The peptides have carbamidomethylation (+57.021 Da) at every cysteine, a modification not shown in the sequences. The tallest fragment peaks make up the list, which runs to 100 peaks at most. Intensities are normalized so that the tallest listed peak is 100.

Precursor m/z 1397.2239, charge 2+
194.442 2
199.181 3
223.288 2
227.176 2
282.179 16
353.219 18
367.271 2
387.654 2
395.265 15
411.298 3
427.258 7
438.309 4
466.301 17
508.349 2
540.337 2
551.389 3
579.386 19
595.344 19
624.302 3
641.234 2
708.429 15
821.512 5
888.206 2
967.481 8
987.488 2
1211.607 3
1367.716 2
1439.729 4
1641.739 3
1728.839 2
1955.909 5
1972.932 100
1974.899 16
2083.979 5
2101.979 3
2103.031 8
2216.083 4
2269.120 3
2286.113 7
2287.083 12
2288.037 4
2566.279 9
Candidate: LLPAIALEPFSSDVEMLTNKYQADK, probability 90%
Mods: none; Formula: C126H201N29O40S; Error: +0.9 ppm; Bonds covered: 10 of 24; Protein match: Putative CRISPR-associated protein Cas7 (cas7-2, A0A060HTS9); Protein positions: 120-144; Taxon: Nitrososphaera viennensis
Annotation: y17 (1972.932), internal PAIALE (595.344), b6 (579.386), internal PAIA (353.219), internal PAIAL (466.301), internal LPA (282.179), b4 (395.265), y8 (967.481), internal IALE (427.258), y20 (2286.113), b8 (821.512), y18-18 (2083.979), y17-17 (1955.909), y12 (1439.729), y10 (1211.607), y5 (624.302), a6 (551.389), a2 (199.181), y18 (2101.979), b5 (508.349), b2 (227.176), a4 (367.271)

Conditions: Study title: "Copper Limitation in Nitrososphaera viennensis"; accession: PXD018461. Species of origin: Nitrososphaera viennensis EN76. Conditions of this sample: strain: EN76; material: cells; treatment: copper limitation (TETA chelator); time: 13 days; extract: TRIzol protein extract. Protein cleavage by trypsin. The measurements were made on Q Exactive Plus. Processing: isotope clusters collapsed and converted to charge 1; other peaks left as measured.